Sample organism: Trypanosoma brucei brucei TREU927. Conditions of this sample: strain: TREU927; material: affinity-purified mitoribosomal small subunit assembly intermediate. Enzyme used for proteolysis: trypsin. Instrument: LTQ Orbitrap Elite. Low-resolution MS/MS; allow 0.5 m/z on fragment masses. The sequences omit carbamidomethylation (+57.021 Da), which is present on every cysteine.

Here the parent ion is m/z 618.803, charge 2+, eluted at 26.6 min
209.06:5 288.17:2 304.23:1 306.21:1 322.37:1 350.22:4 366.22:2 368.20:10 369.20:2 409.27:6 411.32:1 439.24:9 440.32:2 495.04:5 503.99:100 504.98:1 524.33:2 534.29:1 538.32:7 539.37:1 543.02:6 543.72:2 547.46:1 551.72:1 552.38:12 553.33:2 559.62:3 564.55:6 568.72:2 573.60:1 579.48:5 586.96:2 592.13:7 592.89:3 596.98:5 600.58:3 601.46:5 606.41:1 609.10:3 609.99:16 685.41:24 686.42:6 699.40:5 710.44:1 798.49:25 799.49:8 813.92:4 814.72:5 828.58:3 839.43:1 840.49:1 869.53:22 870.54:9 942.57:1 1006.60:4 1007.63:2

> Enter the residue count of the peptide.
The peptide is 10 residues long.

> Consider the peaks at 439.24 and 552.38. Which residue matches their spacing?
The residue matching the gap of 113.14 is leucine or isoleucine (L/I), residue mass 113.08.

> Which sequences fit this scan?
* TEHALFEFSR: 0.99

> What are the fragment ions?
409.27	y3
538.32	y4
685.41	y5
798.49	y6
869.53	y7
1006.60	y8
503.99	y8^2
368.20	b3
439.24	b4
552.38	b5
699.40	b6
828.58	b7
350.22	b3-H2O
609.99	precursor-H2O^2
369.20	b3 iso1
440.32	b4 iso1
539.37	y4 iso1
553.33	b5 iso1
686.42	y5 iso1
799.49	y6 iso1
870.54	y7 iso1
1007.63	y8 iso1

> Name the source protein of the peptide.
Ribosomal protein S9 (Tb08.28F14.630, Q57W62), residues 227 to 236.